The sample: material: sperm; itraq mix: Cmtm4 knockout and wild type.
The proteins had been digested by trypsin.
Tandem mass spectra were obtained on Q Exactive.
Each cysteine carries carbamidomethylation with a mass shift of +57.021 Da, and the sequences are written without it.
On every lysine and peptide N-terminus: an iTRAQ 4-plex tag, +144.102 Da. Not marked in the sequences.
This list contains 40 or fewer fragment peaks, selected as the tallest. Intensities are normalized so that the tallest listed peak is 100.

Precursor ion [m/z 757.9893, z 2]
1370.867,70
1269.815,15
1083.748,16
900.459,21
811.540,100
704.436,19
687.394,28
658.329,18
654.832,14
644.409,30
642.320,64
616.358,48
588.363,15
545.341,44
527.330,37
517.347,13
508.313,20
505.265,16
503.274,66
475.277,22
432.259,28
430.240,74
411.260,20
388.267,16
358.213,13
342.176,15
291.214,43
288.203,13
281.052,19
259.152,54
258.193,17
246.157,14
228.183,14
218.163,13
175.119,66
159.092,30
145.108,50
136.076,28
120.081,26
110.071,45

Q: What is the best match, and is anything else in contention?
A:
1. TWKPTLVILR (0.99)

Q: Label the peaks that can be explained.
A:
cleaved tag: 145.11
imm. W: 159.09
y1: 175.12
a1: 218.16
b1: 246.16
y2: 288.20
internal PTLV: 411.26
b6^2: 508.31
b3: 704.44
y7: 811.54
y9: 1269.82

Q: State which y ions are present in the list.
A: y1, y2, y7 and y9.

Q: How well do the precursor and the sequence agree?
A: The computed m/z is 757.9867; the error is therefore +3.5 ppm.

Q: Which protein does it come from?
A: Actin-related protein 2/3 complex subunit 1B (Arpc1b, Q9WV32), residues 85 to 94; the same sequence is also encoded elsewhere (other genes: 1).